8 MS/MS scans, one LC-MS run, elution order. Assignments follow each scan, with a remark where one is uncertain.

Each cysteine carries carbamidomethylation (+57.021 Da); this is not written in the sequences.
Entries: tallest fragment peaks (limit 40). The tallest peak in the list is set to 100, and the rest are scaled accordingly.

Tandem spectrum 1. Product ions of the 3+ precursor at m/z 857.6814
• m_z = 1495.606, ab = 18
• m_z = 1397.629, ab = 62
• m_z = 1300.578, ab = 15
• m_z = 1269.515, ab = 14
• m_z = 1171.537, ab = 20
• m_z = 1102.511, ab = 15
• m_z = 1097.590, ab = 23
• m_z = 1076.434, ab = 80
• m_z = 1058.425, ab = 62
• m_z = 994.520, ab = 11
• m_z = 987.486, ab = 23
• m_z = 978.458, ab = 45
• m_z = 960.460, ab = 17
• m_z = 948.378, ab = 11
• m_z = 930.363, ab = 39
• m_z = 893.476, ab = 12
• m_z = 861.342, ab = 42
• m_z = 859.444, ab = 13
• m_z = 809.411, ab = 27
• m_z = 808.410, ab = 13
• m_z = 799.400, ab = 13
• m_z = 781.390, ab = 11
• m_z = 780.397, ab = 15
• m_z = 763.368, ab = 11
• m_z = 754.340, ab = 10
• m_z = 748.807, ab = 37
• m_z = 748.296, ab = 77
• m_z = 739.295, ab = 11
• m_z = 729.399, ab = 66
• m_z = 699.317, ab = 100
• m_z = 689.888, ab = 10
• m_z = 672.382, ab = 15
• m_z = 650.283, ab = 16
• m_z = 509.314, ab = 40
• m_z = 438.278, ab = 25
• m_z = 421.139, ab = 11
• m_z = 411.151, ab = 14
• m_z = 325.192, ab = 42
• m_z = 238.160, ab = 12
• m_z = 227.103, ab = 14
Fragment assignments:
227.103,int PE
238.160,y2
325.192,y3
438.278,y4
509.314,y5
650.283,b6-H3PO4
672.382,y6
699.317,y13-H3PO4^2+
729.399,y7
739.295,y13-H2O^2+
763.368,b7-H3PO4
861.342,b7
930.363,b8-H2O
948.378,b8
978.458,b9-H3PO4
987.486,y9
1058.425,b9-H2O
1076.434,b9
1102.511,y10
1171.537,y11-H3PO4
1269.515,y11
1300.578,y12-H3PO4
1397.629,y13-H3PO4
1495.606,y13
Suggested sequence: SR[Label:13C(6)]SES[Phospho]DLSQPES[Phospho]DEEGYALSGR[Label:13C(6)]
Confidence: 55%
Also possible: SR[Label:13C(6)]S[Phospho]ESDLSQPES[Phospho]DEEGYALSGR[Label:13C(6)], 35%; S[Phospho]R[Label:13C(6)]SESDLSQPES[Phospho]DEEGYALSGR[Label:13C(6)], 10%
Too few site-determining ions to place the modification firmly.
Precursor neutral mass: 2570.022 Da

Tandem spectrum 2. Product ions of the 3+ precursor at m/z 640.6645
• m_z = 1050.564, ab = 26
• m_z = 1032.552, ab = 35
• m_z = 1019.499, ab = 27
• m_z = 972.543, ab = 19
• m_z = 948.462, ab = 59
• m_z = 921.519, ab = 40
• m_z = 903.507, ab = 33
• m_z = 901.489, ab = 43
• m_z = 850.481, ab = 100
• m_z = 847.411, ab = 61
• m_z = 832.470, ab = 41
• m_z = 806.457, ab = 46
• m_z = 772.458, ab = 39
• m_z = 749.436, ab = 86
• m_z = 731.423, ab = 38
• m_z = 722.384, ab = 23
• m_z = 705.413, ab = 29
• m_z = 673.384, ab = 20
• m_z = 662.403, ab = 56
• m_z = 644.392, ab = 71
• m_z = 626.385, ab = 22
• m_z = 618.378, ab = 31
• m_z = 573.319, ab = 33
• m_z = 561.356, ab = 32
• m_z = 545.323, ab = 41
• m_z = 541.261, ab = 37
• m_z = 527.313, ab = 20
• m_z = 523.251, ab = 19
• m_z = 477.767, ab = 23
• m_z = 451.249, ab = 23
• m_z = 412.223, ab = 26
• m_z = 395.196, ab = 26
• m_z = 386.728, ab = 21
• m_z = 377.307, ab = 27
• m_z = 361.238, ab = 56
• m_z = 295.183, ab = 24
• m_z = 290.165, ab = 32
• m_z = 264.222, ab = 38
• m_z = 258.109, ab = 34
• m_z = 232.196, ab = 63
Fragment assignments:
232.196,b2
258.109,int QE
264.222,y2
361.238,b3
377.307,y3
386.728,b7^2+
412.223,int PSVQ
451.249,b8^2+
477.767,b9-H2O^2+
527.313,b5-H2O
541.261,int PSVQE
545.323,b5
561.356,y5-H3PO4
626.385,b6-H2O
644.392,b6
662.403,y6-H3PO4
749.436,y7-H3PO4
772.458,b7
847.411,y7
850.481,y8-H3PO4
901.489,b8
921.519,y9-H3PO4
948.462,y8
972.543,b9
1019.499,y9
1050.564,y10-H3PO4
Suggested sequence: VK[Label:2H(4)]EPSVQEATSTS[Phospho]DILK[Label:2H(4)]
Confidence: 90%
Also possible: VK[Label:2H(4)]EPSVQEATST[Phospho]SDILK[Label:2H(4)], 5%
Too few site-determining ions to place the modification firmly.
Precursor error: -1.2 ppm; Cleavages seen: 10 of 16; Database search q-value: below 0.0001; Precursor neutral mass: 1918.972 Da

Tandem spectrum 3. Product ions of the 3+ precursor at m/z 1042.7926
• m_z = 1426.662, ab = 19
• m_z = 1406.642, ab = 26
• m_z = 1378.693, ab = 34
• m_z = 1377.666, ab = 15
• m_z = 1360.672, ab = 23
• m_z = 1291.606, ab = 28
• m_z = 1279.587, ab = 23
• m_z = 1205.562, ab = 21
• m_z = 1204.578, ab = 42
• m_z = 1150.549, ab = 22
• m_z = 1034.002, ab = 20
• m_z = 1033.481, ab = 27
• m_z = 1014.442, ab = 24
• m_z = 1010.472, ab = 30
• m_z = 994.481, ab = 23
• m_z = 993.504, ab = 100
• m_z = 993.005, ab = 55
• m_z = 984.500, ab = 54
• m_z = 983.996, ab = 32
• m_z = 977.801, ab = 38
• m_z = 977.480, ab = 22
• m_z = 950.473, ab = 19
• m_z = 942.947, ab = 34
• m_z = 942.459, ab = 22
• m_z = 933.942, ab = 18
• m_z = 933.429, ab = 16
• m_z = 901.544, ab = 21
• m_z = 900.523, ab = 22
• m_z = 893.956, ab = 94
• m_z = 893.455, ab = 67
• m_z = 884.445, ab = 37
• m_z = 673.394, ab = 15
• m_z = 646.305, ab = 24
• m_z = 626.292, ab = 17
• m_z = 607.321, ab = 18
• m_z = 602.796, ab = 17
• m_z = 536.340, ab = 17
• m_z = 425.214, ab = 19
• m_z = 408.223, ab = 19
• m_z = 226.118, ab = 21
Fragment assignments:
602.796,y10^2+
626.292,y4
646.305,y11^2+
1014.442,b11
1204.578,y10
1279.587,b14-H3PO4
1291.606,y11
1406.642,y12
Suggested sequence: AAGGAT[Phospho]AGSR[Label:13C(6)]QPS[Phospho]VETLDSPTGSHVEWCK[Label:2H(4)]
Confidence: 25%
Also possible: AAGGAT[Phospho]AGS[Phospho]R[Label:13C(6)]QPSVETLDSPTGSHVEWCK[Label:2H(4)], 10%; AAGGATAGS[Phospho]R[Label:13C(6)]QPS[Phospho]VETLDSPTGSHVEWCK[Label:2H(4)], 10%; AAGGAT[Phospho]AGSR[Label:13C(6)]QPSVET[Phospho]LDSPTGSHVEWCK[Label:2H(4)], 5%
Too few site-determining ions to place the modification firmly.
Precursor neutral mass: 3125.356 Da

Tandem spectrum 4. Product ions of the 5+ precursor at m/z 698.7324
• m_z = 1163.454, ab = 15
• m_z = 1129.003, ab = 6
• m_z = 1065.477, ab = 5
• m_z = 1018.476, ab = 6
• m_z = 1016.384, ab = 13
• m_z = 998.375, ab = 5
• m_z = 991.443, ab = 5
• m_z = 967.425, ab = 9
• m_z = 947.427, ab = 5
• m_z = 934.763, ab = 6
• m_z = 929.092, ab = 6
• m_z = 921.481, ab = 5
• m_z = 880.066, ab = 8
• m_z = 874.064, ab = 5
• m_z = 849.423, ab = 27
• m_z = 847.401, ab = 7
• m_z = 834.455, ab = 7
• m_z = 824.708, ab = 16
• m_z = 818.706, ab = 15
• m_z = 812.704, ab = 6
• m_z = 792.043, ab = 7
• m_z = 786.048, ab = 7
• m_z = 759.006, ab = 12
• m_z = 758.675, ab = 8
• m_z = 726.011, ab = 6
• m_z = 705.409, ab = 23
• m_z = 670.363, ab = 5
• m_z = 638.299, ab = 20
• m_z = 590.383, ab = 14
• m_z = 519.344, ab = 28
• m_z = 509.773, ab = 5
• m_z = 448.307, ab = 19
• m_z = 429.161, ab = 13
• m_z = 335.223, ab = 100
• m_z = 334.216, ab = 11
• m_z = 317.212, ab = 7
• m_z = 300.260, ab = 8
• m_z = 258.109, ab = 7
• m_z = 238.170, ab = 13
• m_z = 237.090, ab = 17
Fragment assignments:
238.170,y2
258.109,int DAA
317.212,y3-H2O
335.223,y3
429.161,int PSED
448.307,y4
509.773,y10^2+
519.344,y5
590.383,y6
638.299,b12-H3PO4^2+
705.409,y7
758.675,b20^3+
759.006,b20^3+ iso1
824.708,b22^3+
834.455,y8
849.423,b9-H3PO4
921.481,y9
929.092,b25^3+
967.425,b26^3+
1129.003,b20-NH3^2+
Suggested sequence: GLLSNHTGS[Phospho]PR[Label:13C(6)]S[Phospho]PSTTYLHTPTPSEDAAIPSK[Label:2H(4)]
Confidence: 25%
Also possible: GLLSNHTGS[Phospho]PR[Label:13C(6)]SPSTTYLHT[Phospho]PTPSEDAAIPSK[Label:2H(4)], 15%; GLLSNHTGS[Phospho]PR[Label:13C(6)]SPSTTYLHTPT[Phospho]PSEDAAIPSK[Label:2H(4)], 10%; GLLS[Phospho]NHTGSPR[Label:13C(6)]S[Phospho]PSTTYLHTPTPSEDAAIPSK[Label:2H(4)], 5%
Too few site-determining ions to place the modification firmly.
Precursor neutral mass: 3488.626 Da

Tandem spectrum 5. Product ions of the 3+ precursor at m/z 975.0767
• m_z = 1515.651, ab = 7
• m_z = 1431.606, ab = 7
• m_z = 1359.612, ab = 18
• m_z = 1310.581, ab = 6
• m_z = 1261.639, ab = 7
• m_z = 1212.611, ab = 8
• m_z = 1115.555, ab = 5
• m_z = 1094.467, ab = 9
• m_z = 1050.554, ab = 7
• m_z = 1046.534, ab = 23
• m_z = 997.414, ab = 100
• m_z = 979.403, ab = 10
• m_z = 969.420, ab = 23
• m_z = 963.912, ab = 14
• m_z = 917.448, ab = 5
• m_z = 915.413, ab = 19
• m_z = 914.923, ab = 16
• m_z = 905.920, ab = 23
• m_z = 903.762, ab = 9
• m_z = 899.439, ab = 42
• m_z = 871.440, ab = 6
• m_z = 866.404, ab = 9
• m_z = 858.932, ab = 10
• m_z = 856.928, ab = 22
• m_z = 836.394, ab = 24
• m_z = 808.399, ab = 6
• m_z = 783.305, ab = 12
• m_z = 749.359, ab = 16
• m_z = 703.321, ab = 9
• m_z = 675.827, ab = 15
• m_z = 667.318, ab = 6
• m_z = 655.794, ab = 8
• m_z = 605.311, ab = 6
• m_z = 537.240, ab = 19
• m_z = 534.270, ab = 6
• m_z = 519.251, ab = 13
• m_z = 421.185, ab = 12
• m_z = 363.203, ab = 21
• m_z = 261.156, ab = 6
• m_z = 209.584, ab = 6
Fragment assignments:
261.156,y3
363.203,int PPPA
421.185,y4
534.270,y5
537.240,b6
605.311,y6
655.794,y13^2+
703.321,b8-H3PO4
749.359,y8
836.394,y9
899.439,b10-H3PO4
914.923,y19-H3PO4^2+
963.912,y19^2+
969.420,a10
979.403,b10-H2O
997.414,b10
1046.534,y11
1094.467,b11
1115.555,y12-H3PO4
1212.611,y13-H3PO4
1261.639,b14-H3PO4
1310.581,y13
1359.612,b14
1515.651,b16-H3PO4
Suggested sequence: GGPTSHPS[Phospho]PVPPPASS[Phospho]PS[Phospho]PLSGSALCGGK
Confidence: 85%
Also possible: GGPTSHPS[Phospho]PVPPPAS[Phospho]SPS[Phospho]PLSGSALCGGK, 10%
Too few site-determining ions to place the modification firmly.
Precursor error: +0.7 ppm; Cleavages seen: 12 of 28; Precursor neutral mass: 2922.208 Da

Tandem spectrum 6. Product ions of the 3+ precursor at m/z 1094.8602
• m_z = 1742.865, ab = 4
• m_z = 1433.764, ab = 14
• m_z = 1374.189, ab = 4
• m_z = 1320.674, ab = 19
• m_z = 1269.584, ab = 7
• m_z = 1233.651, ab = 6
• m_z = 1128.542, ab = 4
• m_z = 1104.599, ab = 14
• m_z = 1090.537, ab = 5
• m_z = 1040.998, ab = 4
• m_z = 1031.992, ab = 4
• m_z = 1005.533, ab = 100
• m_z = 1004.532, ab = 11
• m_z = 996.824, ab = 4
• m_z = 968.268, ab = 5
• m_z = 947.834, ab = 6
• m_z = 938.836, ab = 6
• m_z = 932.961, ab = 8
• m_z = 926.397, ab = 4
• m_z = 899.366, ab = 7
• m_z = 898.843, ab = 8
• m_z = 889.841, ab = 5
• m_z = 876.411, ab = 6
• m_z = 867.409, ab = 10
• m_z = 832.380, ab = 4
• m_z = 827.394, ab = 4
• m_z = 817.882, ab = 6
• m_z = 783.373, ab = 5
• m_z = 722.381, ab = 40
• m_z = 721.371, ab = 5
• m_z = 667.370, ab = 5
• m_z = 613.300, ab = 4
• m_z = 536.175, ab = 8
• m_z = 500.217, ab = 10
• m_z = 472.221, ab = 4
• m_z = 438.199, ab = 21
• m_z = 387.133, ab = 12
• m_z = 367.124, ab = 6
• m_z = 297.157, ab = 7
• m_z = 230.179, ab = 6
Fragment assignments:
230.179,int PK[Label:2H(4)]
297.157,int PAQ
438.199,b5-H3PO4
536.175,b5
667.370,b7-H3PO4
722.381,y7
783.373,b16-H3PO4^2+
876.411,b18-H3PO4^2+
932.961,b19-H3PO4^2+
1005.533,y10
1040.998,b21-H3PO4^2+
1090.537,b22-H3PO4^2+
1104.599,y11
1233.651,y12
1269.584,b13-H3PO4
1320.674,y13
1374.189,y27^2+
1433.764,y14
Suggested sequence: VS[Phospho]GPDPK[Label:2H(4)]PGSNCSPAQSVLSEVPSVPTNGMAK[Label:2H(4)]
Confidence: 85%
Precursor error: +1.2 ppm; Cleavages seen: 7 of 31; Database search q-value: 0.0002; Precursor neutral mass: 3281.559 Da

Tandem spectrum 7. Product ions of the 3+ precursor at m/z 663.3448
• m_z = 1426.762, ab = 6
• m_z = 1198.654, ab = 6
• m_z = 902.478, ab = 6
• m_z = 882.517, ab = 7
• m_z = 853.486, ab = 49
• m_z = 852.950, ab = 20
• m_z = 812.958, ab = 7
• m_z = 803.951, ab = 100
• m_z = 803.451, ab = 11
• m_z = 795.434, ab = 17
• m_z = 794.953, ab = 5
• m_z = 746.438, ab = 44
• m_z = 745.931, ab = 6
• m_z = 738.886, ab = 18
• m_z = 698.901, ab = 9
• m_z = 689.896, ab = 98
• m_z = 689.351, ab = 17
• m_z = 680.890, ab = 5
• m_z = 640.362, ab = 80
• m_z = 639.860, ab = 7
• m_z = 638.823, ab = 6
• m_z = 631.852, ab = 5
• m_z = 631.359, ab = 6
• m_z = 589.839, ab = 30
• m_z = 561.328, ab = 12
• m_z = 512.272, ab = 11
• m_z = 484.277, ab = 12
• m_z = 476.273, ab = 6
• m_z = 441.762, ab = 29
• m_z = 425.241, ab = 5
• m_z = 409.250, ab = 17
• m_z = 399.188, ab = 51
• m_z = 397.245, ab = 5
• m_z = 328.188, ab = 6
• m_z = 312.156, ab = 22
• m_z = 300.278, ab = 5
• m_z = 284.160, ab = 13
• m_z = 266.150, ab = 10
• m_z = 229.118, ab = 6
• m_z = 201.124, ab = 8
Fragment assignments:
201.124,int VT
229.118,int DI
266.150,b3-H2O
284.160,b3
312.156,int PVD
328.188,int VDI
399.188,b4
409.250,y3
425.241,int PVDI
441.762,y7^2+
476.273,y8-H3PO4^2+
484.277,a5
512.272,b5
561.328,y10-H3PO4^2+
589.839,y11-H3PO4^2+
638.823,y11^2+
640.362,y12-H3PO4^2+
689.351,y12^2+
689.896,y13-H3PO4^2+
738.886,y13^2+
746.438,y14-H3PO4^2+
795.434,y14^2+
803.951,y15-H3PO4^2+
852.950,y15^2+
853.486,y16-H3PO4^2+
882.517,y7
902.478,y16^2+
Suggested sequence: SPVDIVTGGIS[Phospho]PVR[Label:13C(6)]DLDR[Label:13C(6)]
Confidence: 99%
Precursor error: -2.6 ppm; Cleavages seen: 8 of 17; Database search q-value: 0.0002; Precursor neutral mass: 1987.013 Da

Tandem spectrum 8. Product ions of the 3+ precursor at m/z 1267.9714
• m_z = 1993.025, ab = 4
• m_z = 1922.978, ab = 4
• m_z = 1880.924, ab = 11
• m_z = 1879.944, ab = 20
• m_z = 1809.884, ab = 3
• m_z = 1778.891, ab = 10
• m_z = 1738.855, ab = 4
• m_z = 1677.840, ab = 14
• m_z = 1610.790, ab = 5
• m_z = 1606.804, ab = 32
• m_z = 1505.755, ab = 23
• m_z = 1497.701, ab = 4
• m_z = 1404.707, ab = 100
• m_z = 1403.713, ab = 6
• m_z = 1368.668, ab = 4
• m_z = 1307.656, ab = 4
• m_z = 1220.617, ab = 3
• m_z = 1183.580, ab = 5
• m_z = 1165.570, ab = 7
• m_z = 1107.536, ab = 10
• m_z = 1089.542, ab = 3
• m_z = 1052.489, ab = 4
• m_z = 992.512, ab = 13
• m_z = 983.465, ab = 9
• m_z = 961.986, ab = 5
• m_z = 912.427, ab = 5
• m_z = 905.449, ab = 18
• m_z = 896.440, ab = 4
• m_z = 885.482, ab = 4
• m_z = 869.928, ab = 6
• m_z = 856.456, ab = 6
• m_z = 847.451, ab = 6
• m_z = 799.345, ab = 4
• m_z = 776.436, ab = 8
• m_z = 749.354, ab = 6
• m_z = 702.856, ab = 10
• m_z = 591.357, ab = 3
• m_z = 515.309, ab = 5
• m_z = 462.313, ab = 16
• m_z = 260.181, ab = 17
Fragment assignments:
260.181,b2
462.313,y4
515.309,b5-H3PO4
591.357,y5
702.856,y13^2+
749.354,b14^2+
776.436,y7
799.345,b7
856.456,b17-H3PO4^2+
869.928,b16^2+
885.482,b9-H3PO4
896.440,b17-H2O^2+
905.449,b17^2+
912.427,b8
961.986,b18^2+
983.465,b9
992.512,y9
1052.489,b10-H2O
1107.536,y10
1165.570,b11-H2O
1183.580,b11
1220.617,y11
1307.656,y12
1368.668,b13
1404.707,y13
1497.701,b14
1505.755,y14
1606.804,y15
1610.790,b15
1677.840,y16
1738.855,b16
1778.891,y17
1809.884,b17
1879.944,y18
1922.978,b18
1993.025,y19
Suggested sequence: R[Label:13C(6)]PSS[Phospho]VGELASLGQELQAITTATTPSLDSEGQEPALR[Label:13C(6)]
Confidence: 50%
Also possible: R[Label:13C(6)]PS[Phospho]SVGELASLGQELQAITTATTPSLDSEGQEPALR[Label:13C(6)], 50%
Too few site-determining ions to place the modification firmly.
Precursor neutral mass: 3800.892 Da

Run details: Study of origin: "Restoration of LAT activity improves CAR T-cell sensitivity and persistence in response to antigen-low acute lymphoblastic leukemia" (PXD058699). This sample is of Homo sapiens origin. Sample details: strain: Jurkat (CD22BBz CAR clone) co-incubated with NALM6; material: cells; time: 15 min co-incubation; extract: phosphopeptides (TiO2 and Fe-NTA enrichment); fraction: high pH fraction 5. The protease used was trypsin. Instrument: Q Exactive HF-X (fragmentation by HCD).